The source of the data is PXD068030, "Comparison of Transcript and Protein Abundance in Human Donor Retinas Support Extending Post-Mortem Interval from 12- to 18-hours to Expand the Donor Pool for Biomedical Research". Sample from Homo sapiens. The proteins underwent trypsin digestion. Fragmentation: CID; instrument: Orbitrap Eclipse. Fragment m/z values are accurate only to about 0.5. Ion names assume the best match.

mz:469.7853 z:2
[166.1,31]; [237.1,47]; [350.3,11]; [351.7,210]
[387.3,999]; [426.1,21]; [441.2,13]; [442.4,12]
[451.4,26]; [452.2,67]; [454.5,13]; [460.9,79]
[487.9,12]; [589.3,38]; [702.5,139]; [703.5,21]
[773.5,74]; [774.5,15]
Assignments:
y1	166.1
y2	237.1
y3	350.3
b4	589.3
b5	702.5
b6	773.5
p-H2O^2	460.9
b5+i	703.5
b6+i	774.5
Interpretation: [TMTpro]-GVGALAF - 0.99
Modifications: a TMTpro tag on the N-terminus | Chemical formula: C38[13C]7H72N8[15N]2O11 | Theoretical neutral mass: 937.5558 Da | Mass error: +0.3 ppm | Share of listed intensity explained: 25% | Bonds covered: 3 of 6 | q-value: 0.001 | From protein: Echinoderm microtubule-associated protein-like 3 (EML3, Q32P44) | Species: Homo sapiens | Cleavage: one end was not made by the enzyme